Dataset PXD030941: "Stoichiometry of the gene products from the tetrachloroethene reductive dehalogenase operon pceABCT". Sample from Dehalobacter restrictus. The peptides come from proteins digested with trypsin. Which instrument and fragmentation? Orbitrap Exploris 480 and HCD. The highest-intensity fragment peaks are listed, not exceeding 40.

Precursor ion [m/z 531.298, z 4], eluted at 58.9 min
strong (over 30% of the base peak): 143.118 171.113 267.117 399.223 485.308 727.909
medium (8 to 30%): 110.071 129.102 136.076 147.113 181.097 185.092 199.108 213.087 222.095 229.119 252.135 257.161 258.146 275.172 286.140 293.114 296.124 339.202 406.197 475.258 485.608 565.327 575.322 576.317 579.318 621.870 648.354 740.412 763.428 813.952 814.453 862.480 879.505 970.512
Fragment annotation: 485.308 y4, 171.113 b2, 727.909 y13++, 143.118 a2, 399.223 b4, 181.097 int. PT-H2O, 763.428 y14++, 879.505 y8, 621.870 y11++, 339.202 int. PLQ, 258.146 y2-NH3, 286.140 int. GLD, 110.071 immonium H, 147.113 y1, 213.087 int. DP, 129.102 y1-H2O, 575.322 y16+++, 576.317 int. PDIHL, 814.453 y15++ 13C, 199.108 int. PT, 275.172 y2, 862.480 y16++, 185.092 int. DP-CO, 565.327 y10++, 485.608 y13+++, 257.161 y2-H2O, 813.952 y15++, 229.119 int. LD, 579.318 b6-H2O
Call: LGLDPTAPDIHLGHTVPLQK
ID confidence: 0.99
Chemical formula: C96H156N26O28; Intensity explained: 77%; Bond coverage: 11 of 19